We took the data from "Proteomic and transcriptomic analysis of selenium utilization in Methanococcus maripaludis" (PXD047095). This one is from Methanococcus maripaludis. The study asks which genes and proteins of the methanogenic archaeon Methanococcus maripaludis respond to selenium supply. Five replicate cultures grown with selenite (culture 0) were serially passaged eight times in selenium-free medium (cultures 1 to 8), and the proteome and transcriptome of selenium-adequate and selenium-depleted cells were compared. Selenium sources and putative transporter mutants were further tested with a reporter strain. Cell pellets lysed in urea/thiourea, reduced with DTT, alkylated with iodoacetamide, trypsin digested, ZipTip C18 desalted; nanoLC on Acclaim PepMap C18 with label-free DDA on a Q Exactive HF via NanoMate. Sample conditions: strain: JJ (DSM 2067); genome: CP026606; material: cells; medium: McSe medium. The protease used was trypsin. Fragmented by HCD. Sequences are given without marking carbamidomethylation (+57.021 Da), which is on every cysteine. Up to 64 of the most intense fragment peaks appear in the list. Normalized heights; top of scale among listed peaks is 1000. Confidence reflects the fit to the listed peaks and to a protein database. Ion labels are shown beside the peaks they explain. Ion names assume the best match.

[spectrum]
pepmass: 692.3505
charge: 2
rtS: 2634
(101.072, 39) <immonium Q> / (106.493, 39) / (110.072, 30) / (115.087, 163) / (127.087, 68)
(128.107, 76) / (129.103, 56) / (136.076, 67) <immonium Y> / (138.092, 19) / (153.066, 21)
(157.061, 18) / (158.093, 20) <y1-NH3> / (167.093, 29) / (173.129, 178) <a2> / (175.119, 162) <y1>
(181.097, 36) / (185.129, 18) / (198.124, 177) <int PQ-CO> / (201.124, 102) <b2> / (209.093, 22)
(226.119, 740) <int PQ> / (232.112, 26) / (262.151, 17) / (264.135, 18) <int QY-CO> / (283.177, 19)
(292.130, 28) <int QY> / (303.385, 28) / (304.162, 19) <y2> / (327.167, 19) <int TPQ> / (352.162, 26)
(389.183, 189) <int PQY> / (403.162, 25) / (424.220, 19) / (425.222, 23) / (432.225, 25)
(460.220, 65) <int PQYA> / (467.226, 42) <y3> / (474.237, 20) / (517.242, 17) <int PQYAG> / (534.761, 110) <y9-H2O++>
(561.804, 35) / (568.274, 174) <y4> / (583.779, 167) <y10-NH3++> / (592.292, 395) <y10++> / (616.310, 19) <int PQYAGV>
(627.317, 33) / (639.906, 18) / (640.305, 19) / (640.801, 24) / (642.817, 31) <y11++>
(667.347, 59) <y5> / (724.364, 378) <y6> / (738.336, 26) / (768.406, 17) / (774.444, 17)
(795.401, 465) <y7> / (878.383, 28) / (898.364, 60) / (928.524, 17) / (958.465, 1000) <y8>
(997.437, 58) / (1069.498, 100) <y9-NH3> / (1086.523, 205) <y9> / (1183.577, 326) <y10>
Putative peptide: VTPQYAGVTYER
P(correct): 99%
Mods: none
Precursor error: +2.5 ppm
Matched intensity: 82%
From protein: F420-dependent formate dehydrogenase 1 subunit alpha (fdhA1, Q6LXQ1)
Location: 498-509
Neutral mass: 1382.686 Da